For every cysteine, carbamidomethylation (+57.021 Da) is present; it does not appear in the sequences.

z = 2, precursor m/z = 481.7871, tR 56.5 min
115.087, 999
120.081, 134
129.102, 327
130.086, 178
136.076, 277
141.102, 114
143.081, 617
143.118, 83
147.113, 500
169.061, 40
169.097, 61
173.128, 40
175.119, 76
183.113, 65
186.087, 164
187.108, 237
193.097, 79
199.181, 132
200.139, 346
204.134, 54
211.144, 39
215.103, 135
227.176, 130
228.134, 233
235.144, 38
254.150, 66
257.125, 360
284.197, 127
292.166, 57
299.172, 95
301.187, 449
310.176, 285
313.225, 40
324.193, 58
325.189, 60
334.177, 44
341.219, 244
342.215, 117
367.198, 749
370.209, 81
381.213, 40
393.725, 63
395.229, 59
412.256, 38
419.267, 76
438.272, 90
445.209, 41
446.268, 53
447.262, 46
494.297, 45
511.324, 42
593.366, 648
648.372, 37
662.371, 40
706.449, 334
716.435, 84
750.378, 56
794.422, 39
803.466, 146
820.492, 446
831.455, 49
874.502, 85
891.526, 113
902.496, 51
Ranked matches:
  AANLLLGYK (very high)
PTMs: none
Formula: C45H75N11O12
Calculated monoisotopic mass: 961.5597 Da
Mass error: -0.0 ppm
Bonds covered: 7 of 8
Source protein: Serine/threonine-protein kinase VRK2 (VRK2, Q86Y07)
Residues: 169-177
Taxon: Homo sapiens
Precursor neutral mass: 961.560 Da
Assignments: 147.113 (y1), 310.176 (y2), 367.198 (y3), 593.366 (y5), 706.449 (y6), 820.492 (y7), 891.526 (y8), 446.268 (y8(2+)), 143.081 (b2), 257.125 (b3), 370.209 (b4), 129.102 (y1-H2O), 130.086 (y1-NH3), 292.166 (y2-H2O), 803.466 (y7-NH3), 874.502 (y8-NH3), 115.087 (a2), 342.215 (a4), 186.087 (int. AN), 199.181 (int. LL-CO), 200.139 (int. NL-CO), 227.176 (int. LL), 228.134 (int. NL), 284.197 (int. LLG), 299.172 (int. ANL), 334.177 (int. LGY), 341.219 (int. NLL), 412.256 (int. ANLL), 447.262 (int. LLGY), 136.076 (immonium Y)

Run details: Sampled organism(s): Homo sapiens. Digestion enzyme: trypsin. Instrument and fragmentation method: Orbitrap Fusion Lumos, HCD.